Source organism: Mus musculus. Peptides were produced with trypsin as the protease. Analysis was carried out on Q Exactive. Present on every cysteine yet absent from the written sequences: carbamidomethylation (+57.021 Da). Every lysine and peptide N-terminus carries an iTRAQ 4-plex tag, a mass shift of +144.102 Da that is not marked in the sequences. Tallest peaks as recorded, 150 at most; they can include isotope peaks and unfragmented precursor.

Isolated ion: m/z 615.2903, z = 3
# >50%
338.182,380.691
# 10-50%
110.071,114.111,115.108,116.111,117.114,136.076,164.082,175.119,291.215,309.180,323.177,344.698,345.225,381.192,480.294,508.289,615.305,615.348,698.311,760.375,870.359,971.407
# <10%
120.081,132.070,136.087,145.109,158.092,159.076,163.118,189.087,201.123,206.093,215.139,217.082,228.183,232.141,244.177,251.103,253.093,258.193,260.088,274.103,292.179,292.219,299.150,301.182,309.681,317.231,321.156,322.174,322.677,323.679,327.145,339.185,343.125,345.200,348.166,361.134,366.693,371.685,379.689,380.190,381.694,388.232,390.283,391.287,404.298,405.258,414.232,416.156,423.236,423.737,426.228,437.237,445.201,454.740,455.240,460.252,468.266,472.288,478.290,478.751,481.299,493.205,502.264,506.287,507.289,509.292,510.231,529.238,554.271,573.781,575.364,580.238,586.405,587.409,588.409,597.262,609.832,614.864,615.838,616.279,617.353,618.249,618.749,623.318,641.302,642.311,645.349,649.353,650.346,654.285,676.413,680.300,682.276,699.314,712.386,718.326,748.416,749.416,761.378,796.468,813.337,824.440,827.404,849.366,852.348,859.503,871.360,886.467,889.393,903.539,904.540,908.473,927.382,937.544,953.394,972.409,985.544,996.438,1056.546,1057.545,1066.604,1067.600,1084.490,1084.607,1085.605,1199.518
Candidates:
1) SLYHDITGDTSGDYR (firm)
PTMs: only the fixed ones; Molecular formula: C76[13C]3H118N21[15N]O29; Theoretical neutral mass: 1842.8506 Da; Intensity explained: 68%; Bonds covered: 13 of 14; Protein: Annexin A11 (Anxa11, P97384)
Interpreted peaks: 110.071 immonium H, 114.111 tag reporter, 115.108 tag reporter, 116.111 tag reporter, 117.114 tag reporter, 136.076 immonium Y, 145.109 cleaved tag, 158.092 y1-NH3, 159.076 internal TG, 175.119 y1, 189.087 internal TS, 215.139 internal IT, 217.082 internal DT, 232.141 b1, 253.093 internal HD, 260.088 internal SGD, 274.103 internal TGD, 317.231 a2, 321.156 y2-NH3, 323.177 b4 2+, 323.679 b4 2+ 13C, 338.182 y2, 339.185 y2 13C, 345.225 b2, 361.134 internal GDTS, 371.685 b5-H2O 2+, 380.691 b5 2+, 381.192 b5 2+ 13C, 381.694 b5 2+ 13C2, 416.156 internal YHD, 437.237 b6 2+, 478.751 b7-H2O 2+, 480.294 a3, 481.299 a3 13C, 493.205 y4-NH3, 508.289 b3, 509.292 b3 13C, 510.231 y4, 529.238 internal LYHD, 573.781 b9 2+, 580.238 y5-NH3, 597.262 y5, 617.353 a4, 645.349 b4, 680.300 y6-H2O, 698.311 y6, 699.314 y6 13C, 760.375 b5, 761.378 b5 13C, 813.337 y7, 852.348 y8-H2O, 870.359 y8, 871.360 y8 13C, 953.394 y9-H2O, 971.407 y9, 972.409 y9 13C, 1084.490 y10, 1199.518 y11